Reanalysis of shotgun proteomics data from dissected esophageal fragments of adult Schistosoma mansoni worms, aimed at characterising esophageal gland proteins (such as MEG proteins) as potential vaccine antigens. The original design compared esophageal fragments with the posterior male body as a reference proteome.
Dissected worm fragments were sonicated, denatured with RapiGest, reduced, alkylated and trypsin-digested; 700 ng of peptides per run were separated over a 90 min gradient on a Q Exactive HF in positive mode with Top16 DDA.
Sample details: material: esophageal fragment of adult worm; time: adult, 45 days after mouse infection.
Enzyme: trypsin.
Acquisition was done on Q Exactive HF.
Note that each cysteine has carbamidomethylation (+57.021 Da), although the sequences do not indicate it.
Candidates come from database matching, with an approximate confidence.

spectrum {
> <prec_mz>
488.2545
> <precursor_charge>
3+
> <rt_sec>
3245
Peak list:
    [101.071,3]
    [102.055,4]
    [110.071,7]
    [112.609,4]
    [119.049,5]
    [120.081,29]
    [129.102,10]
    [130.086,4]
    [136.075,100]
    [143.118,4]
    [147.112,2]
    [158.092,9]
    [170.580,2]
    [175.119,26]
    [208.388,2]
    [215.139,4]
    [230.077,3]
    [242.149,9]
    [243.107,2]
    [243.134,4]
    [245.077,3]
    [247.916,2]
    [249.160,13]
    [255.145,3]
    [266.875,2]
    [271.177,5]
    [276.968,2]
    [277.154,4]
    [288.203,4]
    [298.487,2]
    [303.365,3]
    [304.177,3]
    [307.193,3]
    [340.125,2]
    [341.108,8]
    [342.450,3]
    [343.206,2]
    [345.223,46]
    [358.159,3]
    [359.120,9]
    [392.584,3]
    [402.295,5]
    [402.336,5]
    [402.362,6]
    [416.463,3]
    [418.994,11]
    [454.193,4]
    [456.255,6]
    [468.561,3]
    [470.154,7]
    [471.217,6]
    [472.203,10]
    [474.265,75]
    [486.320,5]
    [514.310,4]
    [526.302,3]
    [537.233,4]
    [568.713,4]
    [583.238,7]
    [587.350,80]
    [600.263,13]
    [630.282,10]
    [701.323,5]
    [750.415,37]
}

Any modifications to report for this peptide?
No.

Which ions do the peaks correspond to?
- Imm-Y, 136.08
- y5, 587.35
- y4, 474.27
- y3, 345.22
- y6, 750.42
- y1, 175.12
- b5, 600.26
- int(LY-CO), 249.16
- int(NDEL), 472.20
- b2, 242.15
- y1-NH3, 158.09
- int(NDE), 359.12
- int(NDE-H2O), 341.11
- b5-NH3, 583.24
- y4-H2O, 456.26
- b4, 471.22
- y2-NH3, 271.18
- b4-NH3, 454.19
- int(LY), 277.15
- y2, 288.20
- Imm-E, 102.06
- int(EL-CO), 215.14
- int(EL), 243.13
- int(DE), 245.08
- Imm-Q, 101.07
- int(ND), 230.08
- int(DEL), 358.16
- int(QN), 243.11

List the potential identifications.
IQNDELYLEGIR
Conf.: 99%

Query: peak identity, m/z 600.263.
Peak at m/z 600.263, assigned b5: the first 5 residues (IQNDE), charge 1+.

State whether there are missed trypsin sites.
No missed cleavages.

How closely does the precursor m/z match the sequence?
That is an error of -3.2 ppm, since the calculated m/z is 488.2561.

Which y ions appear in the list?
y1, y2, y3, y4, y5 and y6.